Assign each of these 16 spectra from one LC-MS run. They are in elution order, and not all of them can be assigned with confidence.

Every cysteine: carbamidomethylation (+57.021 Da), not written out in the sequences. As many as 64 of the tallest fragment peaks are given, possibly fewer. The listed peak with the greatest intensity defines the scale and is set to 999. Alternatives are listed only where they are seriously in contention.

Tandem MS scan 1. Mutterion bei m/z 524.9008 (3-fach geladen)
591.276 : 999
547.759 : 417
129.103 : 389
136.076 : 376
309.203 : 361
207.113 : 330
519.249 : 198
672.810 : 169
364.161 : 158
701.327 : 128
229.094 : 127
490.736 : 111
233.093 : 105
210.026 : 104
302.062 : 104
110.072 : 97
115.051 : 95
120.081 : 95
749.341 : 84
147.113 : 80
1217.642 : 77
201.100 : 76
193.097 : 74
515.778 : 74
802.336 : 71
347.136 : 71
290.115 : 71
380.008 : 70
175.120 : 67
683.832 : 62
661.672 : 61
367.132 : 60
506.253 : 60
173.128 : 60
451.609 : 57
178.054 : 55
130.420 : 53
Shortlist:
* GGGGYSGGGGSYGGGGGRR - probable
Modified residues: none
Chemical formula: C62H93N25O24
Error: -1.2 ppm
Intensity explained: 48%
Fragment assignments:
- 175.120: y1
- 490.736: y11++
- 519.249: y12++
- 547.759: y13++
- 591.276: y14++
- 672.810: y15++
- 115.051: b2
- 229.094: b4
- 749.341: y18-H2O++
- 201.100: a4
- 136.076: Y immonium

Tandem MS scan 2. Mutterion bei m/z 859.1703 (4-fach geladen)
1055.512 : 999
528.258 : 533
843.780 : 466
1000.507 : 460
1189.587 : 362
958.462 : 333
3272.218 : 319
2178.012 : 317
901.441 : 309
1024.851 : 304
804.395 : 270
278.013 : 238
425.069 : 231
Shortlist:
* SGSMADILNSSARPPHGKTPGTSQPGPANASEGQK at M+1 - uncertain
Fragment assignments:
- 804.395: y8
- 901.441: y9
- 958.462: y10
- 1055.512: y11
- 528.258: y11++
- 1000.507: y30+++
- 1189.587: b24++

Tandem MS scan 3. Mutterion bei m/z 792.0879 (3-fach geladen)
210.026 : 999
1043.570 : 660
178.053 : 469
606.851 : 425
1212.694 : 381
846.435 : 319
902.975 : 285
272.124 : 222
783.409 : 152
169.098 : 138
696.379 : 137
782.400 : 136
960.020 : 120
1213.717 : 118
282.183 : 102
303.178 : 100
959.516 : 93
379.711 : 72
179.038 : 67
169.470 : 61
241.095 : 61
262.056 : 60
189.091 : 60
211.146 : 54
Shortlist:
* TGQPAILQTNVFTGGKGNREQR at M+2 - probable
Modified residues: none
Chemical formula: C100H166N34O33
Intensity explained: 34%
Fragment assignments:
- 303.178: y2
- 782.400: y14++
- 846.435: y15++
- 902.975: y16++
- 959.516: y17++
- 1043.570: y19++
- 282.183: int PAI
- 960.020: y17++ iso1

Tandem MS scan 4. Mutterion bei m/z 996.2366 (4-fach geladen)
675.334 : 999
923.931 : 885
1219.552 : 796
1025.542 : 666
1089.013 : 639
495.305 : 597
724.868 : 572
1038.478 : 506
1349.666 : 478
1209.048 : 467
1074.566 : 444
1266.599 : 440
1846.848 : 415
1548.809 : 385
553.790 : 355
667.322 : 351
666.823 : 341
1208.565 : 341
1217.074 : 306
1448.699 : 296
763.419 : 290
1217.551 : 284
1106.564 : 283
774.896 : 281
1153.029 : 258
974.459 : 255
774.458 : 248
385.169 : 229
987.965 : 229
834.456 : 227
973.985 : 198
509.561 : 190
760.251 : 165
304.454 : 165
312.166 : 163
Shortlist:
* RPQLPGNASNANEVVQQTTQPEASSDAN(deam)GQDWKATLR at M+2 - probable
Modified residues: deamidation on N28
Chemical formula: C165H263N53O62
Intensity explained: 71%
Fragment assignments:
- 774.458: y6
- 1074.566: y9
- 1846.848: y17
- 923.931: y17++
- 987.965: y18++
- 1038.478: y19++
- 1089.013: y20++
- 1153.029: y21++
- 1217.074: y22++
- 1266.599: y23++
- 495.305: b4
- 763.419: b7
- 834.456: b8
- 1106.564: b11
- 553.790: b11++
- 1349.666: b13
- 675.334: b13++
- 1448.699: b14
- 724.868: b14++
- 1208.565: y22-NH3++
- 666.823: b13-NH3++
- 385.169: int PEAS
- 667.322: b13-NH3++ iso1

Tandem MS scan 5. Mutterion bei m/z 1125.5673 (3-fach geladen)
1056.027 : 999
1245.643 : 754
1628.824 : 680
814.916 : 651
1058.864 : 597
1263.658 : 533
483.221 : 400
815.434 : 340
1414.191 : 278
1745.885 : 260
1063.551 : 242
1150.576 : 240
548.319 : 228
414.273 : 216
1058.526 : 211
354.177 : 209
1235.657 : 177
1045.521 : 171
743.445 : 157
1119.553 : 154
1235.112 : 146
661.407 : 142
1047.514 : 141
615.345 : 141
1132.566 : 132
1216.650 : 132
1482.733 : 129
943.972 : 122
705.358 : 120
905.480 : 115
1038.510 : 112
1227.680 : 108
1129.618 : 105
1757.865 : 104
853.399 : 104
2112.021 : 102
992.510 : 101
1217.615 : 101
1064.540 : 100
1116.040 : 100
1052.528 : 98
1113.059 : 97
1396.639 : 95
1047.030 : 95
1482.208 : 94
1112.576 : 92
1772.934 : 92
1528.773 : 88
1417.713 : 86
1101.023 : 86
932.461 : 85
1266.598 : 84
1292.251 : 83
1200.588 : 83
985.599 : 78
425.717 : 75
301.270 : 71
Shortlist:
* SLPLHIEDSASLPQQEPNSNSSGEIKSNPLGK at M+1 - secure
Modified residues: none
Chemical formula: C143H233N41O53
Intensity explained: 76%
Fragment assignments:
- 414.273: y4
- 615.345: y6
- 743.445: y7
- 1129.618: y11
- 1216.650: y12
- 1417.713: y14
- 1628.824: y16
- 814.916: y16++
- 1757.865: y17
- 1056.027: y20++
- 1112.576: y21++
- 1235.112: y24++
- 1482.208: y28++
- 1058.526: y30+++
- 548.319: b5
- 661.407: b6
- 905.480: b8
- 992.510: b9
- 1063.551: b10
- 1150.576: b11
- 1263.658: b12
- 1745.885: b16
- 1047.030: y20-H2O++
- 1047.514: y20-NH3++
- 1045.521: b10-H2O
- 1132.566: b11-H2O
- 1245.643: b12-H2O
- 1235.657: a12
- 1119.553: p-NH3+++
- 354.177: int PQQ
- 483.221: int PQQE
- 705.358: int PLHIED
- 1058.864: y30+++ iso1

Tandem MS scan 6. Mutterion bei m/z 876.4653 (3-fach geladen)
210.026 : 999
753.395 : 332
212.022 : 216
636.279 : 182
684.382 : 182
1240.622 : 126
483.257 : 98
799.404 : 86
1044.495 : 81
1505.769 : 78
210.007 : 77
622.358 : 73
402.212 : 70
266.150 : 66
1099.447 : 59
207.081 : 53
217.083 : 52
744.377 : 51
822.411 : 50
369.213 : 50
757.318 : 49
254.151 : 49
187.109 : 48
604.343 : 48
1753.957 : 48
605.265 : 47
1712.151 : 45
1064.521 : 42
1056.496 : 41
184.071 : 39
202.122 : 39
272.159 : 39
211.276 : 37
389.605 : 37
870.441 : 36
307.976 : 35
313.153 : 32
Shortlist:
* ATVAPSIPVTGQPPAPVSSAN(deam)GPIQNR - uncertain
* ATVAPSLPVTGQPPAPVSSAN(deam)GPIQNR - uncertain
Mass alone cannot separate the I and L versions.
Fragment assignments, assuming the first:
- 684.382: y6
- 799.404: y7
- 870.441: y8
- 1044.495: y10
- 1240.622: y12
- 1505.769: y15
- 753.395: y15++
- 272.159: b3
- 744.377: y15-H2O++
- 254.151: b3-H2O
- 622.358: b7-H2O
- 266.150: int PPA
- 369.213: int TVAP
- 483.257: int PVTGQ

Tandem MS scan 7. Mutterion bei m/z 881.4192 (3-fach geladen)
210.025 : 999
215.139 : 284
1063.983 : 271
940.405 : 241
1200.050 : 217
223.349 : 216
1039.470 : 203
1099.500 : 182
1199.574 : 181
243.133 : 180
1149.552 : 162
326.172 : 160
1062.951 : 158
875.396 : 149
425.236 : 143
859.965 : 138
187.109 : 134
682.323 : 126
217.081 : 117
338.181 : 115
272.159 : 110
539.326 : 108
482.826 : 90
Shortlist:
* EITVASNWEDSKQLVEESQEYR at M+2 - probable
Modified residues: none
Chemical formula: C113H174N30O43
Intensity explained: 49%
Fragment assignments:
- 338.181: y2
- 682.323: y5
- 940.405: y7
- 1039.470: y8
- 1063.983: y17++
- 1099.500: y18++
- 1199.574: y20++
- 243.133: b2
- 326.172: b3-H2O
- 425.236: b4-H2O
- 215.139: a2
- 217.081: int ES
- 272.159: int TVA

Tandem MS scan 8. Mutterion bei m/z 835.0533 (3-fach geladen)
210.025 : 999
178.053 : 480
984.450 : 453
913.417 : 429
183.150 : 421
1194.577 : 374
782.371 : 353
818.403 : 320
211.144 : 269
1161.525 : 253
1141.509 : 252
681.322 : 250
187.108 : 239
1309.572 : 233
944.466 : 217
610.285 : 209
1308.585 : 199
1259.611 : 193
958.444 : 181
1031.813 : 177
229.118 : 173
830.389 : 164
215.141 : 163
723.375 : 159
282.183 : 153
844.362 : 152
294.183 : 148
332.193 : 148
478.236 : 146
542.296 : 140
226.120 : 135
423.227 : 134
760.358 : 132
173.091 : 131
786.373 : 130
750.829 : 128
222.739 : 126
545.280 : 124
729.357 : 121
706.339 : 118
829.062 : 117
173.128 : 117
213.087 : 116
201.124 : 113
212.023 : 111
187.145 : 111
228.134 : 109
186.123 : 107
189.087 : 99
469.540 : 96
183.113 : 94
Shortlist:
* DKVFTDNPDEFPLAMTAYDGQK at M+1 - probable
Modified residues: none
Chemical formula: C111H164N26O38S
Intensity explained: 30%
Fragment assignments:
- 332.193: y3
- 610.285: y5
- 681.322: y6
- 782.371: y7
- 913.417: y8
- 984.450: y9
- 1194.577: y11
- 706.339: b6
- 1161.525: b10
- 1308.585: b11
- 226.120: b2-H2O
- 786.373: b14-H2O++
- 282.183: int PLA

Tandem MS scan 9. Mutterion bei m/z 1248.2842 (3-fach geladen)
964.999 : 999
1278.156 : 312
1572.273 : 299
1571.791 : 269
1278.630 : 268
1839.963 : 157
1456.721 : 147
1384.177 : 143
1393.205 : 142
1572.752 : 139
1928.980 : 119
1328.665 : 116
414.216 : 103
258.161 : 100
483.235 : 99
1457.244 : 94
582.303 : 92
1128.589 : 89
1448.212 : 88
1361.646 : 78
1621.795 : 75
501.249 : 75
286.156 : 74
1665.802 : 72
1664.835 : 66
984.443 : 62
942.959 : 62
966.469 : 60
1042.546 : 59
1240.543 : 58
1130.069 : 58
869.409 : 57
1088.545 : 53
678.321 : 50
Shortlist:
* WVQSVTEQQTPSDVLDPELTRYQPEGNENIIR at M+1 - probable
Modified residues: none
Chemical formula: C162H253N45O57
Intensity explained: 70%
Fragment assignments:
- 1928.980: y16
- 964.999: y16++
- 1128.589: y19++
- 1278.156: y22++
- 1328.665: y23++
- 1456.721: y25++
- 1571.791: y27++
- 1664.835: y29++
- 286.156: b2
- 414.216: b3
- 501.249: b4
- 1572.752: y13-NH3
- 1384.177: y24-NH3++
- 1448.212: y25-NH3++
- 483.235: b4-H2O
- 582.303: b5-H2O
- 1278.630: b22-NH3++
- 258.161: a2

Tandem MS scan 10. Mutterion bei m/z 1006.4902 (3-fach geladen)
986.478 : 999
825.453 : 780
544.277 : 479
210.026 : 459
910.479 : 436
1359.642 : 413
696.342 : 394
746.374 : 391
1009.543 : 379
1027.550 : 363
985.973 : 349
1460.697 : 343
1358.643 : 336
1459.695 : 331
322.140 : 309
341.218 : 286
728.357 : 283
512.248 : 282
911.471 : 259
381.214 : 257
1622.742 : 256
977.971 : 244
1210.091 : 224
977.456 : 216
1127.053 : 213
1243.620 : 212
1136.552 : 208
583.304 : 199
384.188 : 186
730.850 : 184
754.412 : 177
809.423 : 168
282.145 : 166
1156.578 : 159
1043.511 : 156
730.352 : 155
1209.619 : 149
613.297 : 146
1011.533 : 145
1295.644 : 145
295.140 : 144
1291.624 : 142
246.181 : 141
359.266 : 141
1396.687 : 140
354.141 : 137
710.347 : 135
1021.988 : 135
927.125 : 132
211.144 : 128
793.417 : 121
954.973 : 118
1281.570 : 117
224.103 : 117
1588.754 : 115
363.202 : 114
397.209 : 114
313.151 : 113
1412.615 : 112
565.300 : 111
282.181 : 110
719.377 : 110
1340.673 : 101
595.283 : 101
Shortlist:
* TGYLYFWNPETNVTQYERPASSAPPK at M+1 - probable
Modified residues: none
Chemical formula: C139H198N34O42
Intensity explained: 19%
Fragment assignments:
- 341.218: y3
- 754.412: y8
- 986.478: y18++
- 1043.511: y19++
- 1136.552: y20++
- 1210.091: y21++
- 1291.624: y22++
- 322.140: b3
- 977.971: y18-NH3++

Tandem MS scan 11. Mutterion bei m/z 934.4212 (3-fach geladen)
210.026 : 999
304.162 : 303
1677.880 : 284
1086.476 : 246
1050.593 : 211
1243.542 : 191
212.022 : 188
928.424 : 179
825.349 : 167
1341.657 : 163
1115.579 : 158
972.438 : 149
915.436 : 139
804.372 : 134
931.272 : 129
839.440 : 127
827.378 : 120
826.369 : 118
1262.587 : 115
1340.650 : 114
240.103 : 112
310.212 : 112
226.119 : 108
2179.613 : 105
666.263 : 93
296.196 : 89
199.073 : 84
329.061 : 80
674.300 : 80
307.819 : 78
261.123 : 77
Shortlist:
* TTISQ(deam)DRFIYDMDKNFYGWDER - uncertain
* TTISQDRFIYDMDKN(deam)FYGWDER - outside chance
Too few site-determining ions to place the modification firmly.
Fragment assignments, assuming the first:
- 304.162: y2
- 825.349: y6
- 972.438: y7
- 1086.476: y8
- 1243.542: y19++
- 1341.657: b11
- 915.436: b15++
- 928.424: p-H2O+++

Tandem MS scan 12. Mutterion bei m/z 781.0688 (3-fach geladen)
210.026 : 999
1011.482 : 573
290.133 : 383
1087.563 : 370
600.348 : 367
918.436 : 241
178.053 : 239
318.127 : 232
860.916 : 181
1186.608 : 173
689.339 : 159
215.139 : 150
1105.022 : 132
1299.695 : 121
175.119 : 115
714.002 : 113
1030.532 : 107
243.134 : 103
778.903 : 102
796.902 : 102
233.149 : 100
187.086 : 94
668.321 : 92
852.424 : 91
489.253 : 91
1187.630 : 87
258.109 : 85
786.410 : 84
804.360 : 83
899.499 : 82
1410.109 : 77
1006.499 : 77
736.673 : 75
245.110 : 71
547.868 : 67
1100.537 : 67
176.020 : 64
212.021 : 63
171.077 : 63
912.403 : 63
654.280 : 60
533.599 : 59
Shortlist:
* LENQDAIDAAIVGMLADPKEAR at M+1 - uncertain
* IENQDAIDAAIVGMLADPKEAR at M+1 - outside chance
Mass alone cannot separate the I and L versions.
Fragment assignments, assuming the first:
- 175.119: y1
- 600.348: y5
- 786.410: y7
- 899.499: y8
- 1030.532: y9
- 1087.563: y10
- 1186.608: y11
- 1299.695: y12
- 778.903: y15++
- 243.134: b2
- 654.280: b6-NH3
- 215.139: a2
- 258.109: int DAA

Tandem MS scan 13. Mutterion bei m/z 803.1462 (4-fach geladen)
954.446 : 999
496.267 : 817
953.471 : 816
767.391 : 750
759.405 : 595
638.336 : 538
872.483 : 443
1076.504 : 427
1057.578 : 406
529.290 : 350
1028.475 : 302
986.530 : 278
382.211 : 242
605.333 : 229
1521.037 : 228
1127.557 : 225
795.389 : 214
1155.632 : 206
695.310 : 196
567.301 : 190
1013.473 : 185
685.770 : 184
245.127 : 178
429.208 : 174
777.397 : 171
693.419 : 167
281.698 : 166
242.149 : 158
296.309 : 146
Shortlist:
* KTVEFPGINAPFPENADEWLWEAAPSHR at M+1 - probable
Modified residues: none
Chemical formula: C148H210N38O43
Intensity explained: 71%
Fragment assignments:
- 496.267: y4
- 567.301: y5
- 638.336: y6
- 767.391: y7
- 953.471: y8
- 954.446: y16++
- 1076.504: y18++
- 605.333: b5
- 759.405: b7
- 872.483: b8
- 986.530: b9
- 1057.578: b10
- 529.290: b10++
- 382.211: int PGIN

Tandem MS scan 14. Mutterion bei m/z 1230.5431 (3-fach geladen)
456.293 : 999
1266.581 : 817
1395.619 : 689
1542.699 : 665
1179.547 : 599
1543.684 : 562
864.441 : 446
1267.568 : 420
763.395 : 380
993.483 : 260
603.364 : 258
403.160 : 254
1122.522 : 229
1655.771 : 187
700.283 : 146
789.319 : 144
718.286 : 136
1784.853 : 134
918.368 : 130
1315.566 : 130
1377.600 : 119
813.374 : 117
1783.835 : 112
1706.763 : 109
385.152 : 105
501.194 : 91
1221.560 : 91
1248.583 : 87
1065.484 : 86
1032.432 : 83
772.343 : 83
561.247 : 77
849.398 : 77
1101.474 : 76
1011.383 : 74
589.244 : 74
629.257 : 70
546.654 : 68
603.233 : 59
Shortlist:
* WSEWEAENTSLAQDQEQLFESGEETCFPAIR at M+2 - uncertain
* WSEWEAENTSLAQ(deam)DQEQLFESGEETCFPAIR at M+1 - outside chance
* WSEWEAENTSLAQDQ(deam)EQLFESGEETCFPAIR at M+1 - outside chance
* WSEWEAEN(deam)TSLAQDQEQLFESGEETCFPAIR at M+1 - outside chance
The extra dalton could be deamidation or an isotope peak.
Fragment assignments, assuming the first:
- 456.293: y4
- 603.364: y5
- 763.395: y6
- 864.441: y7
- 993.483: y8
- 1122.522: y9
- 1179.547: y10
- 1266.581: y11
- 1395.619: y12
- 1542.699: y13
- 1655.771: y14
- 1783.835: y15
- 403.160: b3
- 589.244: b4
- 718.286: b5
- 789.319: b6
- 918.368: b7
- 1248.583: y11-H2O
- 1377.600: y12-H2O
- 385.152: b3-H2O
- 700.283: b5-H2O
- 1315.566: b11-H2O
- 561.247: a4
- 501.194: int QDQE
- 1784.853: y15 iso1

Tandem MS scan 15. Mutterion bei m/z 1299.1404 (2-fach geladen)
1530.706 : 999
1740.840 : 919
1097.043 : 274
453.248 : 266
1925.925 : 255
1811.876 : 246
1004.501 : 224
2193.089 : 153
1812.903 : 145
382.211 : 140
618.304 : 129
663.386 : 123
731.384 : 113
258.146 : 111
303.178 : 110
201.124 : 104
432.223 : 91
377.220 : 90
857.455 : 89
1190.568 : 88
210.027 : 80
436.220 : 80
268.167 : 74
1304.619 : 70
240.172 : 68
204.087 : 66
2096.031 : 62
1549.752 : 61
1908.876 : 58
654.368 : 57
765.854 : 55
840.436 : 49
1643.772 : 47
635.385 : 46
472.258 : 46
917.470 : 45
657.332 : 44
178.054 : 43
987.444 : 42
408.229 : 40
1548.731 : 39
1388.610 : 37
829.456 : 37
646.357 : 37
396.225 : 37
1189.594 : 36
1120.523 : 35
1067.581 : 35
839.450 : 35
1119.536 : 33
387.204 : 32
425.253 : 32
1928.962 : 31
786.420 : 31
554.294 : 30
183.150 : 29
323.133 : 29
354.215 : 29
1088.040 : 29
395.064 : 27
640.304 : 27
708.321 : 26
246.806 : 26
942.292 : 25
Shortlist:
* TVGFPGINAPIPENADSWLWEQR - secure
Modified residues: none
Chemical formula: C119H173N31O35
Error: -1.8 ppm
Intensity explained: 78%
Fragment assignments:
- 303.178: y2
- 432.223: y3
- 618.304: y4
- 731.384: y5
- 917.470: y6
- 1004.501: y7
- 1119.536: y8
- 1190.568: y9
- 1304.619: y10
- 1530.706: y12
- 765.854: y12++
- 1643.772: y13
- 1740.840: y14
- 1811.876: y15
- 1925.925: y16
- 2096.031: y18
- 2193.089: y19
- 1097.043: y19++
- 201.124: b2
- 258.146: b3
- 786.420: b8
- 857.455: b9
- 1067.581: b11
- 708.321: y11-H2O++
- 1908.876: y16-NH3
- 1088.040: y19-H2O++
- 387.204: b4-H2O
- 654.368: b7-H2O
- 839.450: b9-H2O
- 840.436: b9-NH3
- 829.456: a9
- 268.167: int PGI
- 382.211: int PGIN
- 396.225: int INAP
- 453.248: int PGINA

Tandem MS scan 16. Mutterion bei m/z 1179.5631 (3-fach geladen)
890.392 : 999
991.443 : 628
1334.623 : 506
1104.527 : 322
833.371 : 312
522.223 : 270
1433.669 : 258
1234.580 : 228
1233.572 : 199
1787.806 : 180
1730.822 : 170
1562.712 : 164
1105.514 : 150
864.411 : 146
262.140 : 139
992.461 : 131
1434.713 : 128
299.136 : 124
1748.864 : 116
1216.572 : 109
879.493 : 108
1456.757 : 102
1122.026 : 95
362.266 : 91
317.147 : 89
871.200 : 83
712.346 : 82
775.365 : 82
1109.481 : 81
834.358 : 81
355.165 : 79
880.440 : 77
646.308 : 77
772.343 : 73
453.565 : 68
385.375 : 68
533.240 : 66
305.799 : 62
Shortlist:
* SASAIESFALEQLESNAGPAEVTELTGPDVMEDK at M+1 - probable
Modified residues: none
Chemical formula: C150H239N37O59S
Intensity explained: 73%
Fragment assignments:
- 262.140: y2
- 522.223: y4
- 833.371: y7
- 890.392: y8
- 991.443: y9
- 1104.527: y10
- 1233.572: y11
- 1334.623: y12
- 1433.669: y13
- 1562.712: y14
- 1730.822: y16
- 317.147: b4
- 646.308: b7
- 864.411: b9
- 1234.580: b12
- 1748.864: b17
- 299.136: b4-H2O
- 775.365: b8-H2O
- 1216.572: b12-H2O

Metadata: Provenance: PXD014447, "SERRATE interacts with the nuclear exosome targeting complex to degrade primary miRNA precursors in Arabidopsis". Organism: Arabidopsis thaliana. enzyme=trypsin. Instrument = Q Exactive.